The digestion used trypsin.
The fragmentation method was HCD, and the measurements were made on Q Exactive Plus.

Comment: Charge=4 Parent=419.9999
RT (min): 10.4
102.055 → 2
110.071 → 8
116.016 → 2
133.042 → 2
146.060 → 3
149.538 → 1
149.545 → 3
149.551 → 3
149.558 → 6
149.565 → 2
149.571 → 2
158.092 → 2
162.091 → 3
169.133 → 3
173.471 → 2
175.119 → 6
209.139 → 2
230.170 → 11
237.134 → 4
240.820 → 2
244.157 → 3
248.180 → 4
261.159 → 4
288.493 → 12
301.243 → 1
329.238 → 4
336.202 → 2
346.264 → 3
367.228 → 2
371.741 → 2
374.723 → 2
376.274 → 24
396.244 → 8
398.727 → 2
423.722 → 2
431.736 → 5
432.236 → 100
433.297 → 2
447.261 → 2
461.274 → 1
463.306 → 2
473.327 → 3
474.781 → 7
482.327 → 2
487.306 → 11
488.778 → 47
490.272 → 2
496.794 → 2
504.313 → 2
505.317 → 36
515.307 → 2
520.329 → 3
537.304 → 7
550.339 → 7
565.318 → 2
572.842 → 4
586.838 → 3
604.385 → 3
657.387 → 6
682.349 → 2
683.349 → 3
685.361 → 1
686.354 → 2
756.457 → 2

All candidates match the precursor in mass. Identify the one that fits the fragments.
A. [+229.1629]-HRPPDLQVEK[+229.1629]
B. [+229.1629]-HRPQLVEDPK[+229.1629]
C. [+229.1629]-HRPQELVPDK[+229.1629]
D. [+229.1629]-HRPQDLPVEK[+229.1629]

Choice D, [+229.1629]-HRPQDLPVEK[+229.1629]. The counts of b and y ions that match are 6 for A, 4 for B, 3 for C and 10 for D.

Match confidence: high
Assigned peaks: 376.27 y1, 505.32 y2, 604.39 y3, 367.23 b1, 374.72 b4++, 432.24 b5++, 288.49 b5+++, 488.78 b6++, 537.30 b7++, 586.84 b8++, 487.31 y2-H2O, 244.16 y2-H2O++, 423.72 b5-NH3++, 102.06 immonium E, 110.07 immonium H, 230.17 intact tag